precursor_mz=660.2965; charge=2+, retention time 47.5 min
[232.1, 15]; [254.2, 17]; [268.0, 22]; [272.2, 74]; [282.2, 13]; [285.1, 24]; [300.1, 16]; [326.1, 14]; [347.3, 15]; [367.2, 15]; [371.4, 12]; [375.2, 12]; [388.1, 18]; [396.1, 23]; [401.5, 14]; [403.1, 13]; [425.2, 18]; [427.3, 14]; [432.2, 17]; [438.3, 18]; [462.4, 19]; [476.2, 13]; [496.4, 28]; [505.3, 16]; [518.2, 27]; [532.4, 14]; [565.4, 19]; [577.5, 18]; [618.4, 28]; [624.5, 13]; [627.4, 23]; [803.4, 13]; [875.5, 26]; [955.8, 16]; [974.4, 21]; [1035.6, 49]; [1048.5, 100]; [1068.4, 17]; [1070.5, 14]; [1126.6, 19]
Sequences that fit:
#1 FHC[Carbamidomethyl]EQLSADGR: very high
Modifications: carbamidomethylation on C3
Formula: C54H82N18O19S
Precursor error: +4.6 ppm
Share of listed intensity explained: 28%
Bond coverage: 6 of 10
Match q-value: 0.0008
Order not shown by the fragments: F1-H2, E4-Q5, S7-A8, G10-R11
Assignments: 232.1 (y2) | 347.3 (y3) | 505.3 (y5) | 618.4 (y6) | 875.5 (y8) | 438.3 (y8^2+) | 1035.6 (y9) | 518.2 (y9^2+) | 285.1 (b2) | 427.3 (b3-H2O) | 1070.5 (b9-H2O)

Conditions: organism=Leishmania donovani. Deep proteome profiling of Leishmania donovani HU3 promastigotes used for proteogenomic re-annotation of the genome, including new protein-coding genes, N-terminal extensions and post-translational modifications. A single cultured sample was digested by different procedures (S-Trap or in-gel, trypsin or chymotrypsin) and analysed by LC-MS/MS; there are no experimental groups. Recorded for this sample: strain: HU3; material: promastigote cells; time: mid-logarithmic growth phase; medium: RPMI with 10% fetal bovine serum and hemin. The protease here was trypsin. Measurements were performed with LTQ Orbitrap Velos as the instrument. Fragment m/z values are accurate only to about 0.5.